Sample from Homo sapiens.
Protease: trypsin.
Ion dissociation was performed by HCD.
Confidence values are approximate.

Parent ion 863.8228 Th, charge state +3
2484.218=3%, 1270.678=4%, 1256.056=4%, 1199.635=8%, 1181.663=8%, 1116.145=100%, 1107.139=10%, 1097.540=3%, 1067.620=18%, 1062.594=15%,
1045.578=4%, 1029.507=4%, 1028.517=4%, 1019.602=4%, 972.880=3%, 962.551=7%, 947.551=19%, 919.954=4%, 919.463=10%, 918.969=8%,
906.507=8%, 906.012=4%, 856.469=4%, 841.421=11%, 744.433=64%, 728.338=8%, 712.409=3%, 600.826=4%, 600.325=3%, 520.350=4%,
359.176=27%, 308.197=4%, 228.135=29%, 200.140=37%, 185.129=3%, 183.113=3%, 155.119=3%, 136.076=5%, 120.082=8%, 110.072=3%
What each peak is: 1116.145 [y(21)++] | 744.433 [y(21)+++] | 200.140 [a(2)] | 228.135 [b(2)] | 359.176 [b(3)] | 947.551 [y(9)] | 1067.620 [y(20)++] | 1107.139 [y(21)-H2O++] | 906.507 [y(17)++ 13C] | 1181.663 [y(22)++] | 1199.635 [y(11)] | 962.551 [y(18)++] | 856.469 [y(16)++] | 906.012 [y(17)++] | 520.350 [int(PPLLV)] | 600.826 [y(11)++ 13C] | 1270.678 [y(12)] | 308.197 [int(PPL)] | 600.325 [y(11)++] | 185.129 [int(LA)] | 110.072 [imm. H]
Best hit: NLMPPLLVVQTLAHN[+0.9840]STATLSVIR, 90%
Modified residues: deamidation on N15 | Calculated monoisotopic mass: 2588.4360 Da | Error: +4.1 ppm | Matched intensity: 77% | Protein's organism: Homo sapiens | Order not shown by the fragments: N1-L2, P5-L6, V9-L12, H14-N15, S16-R24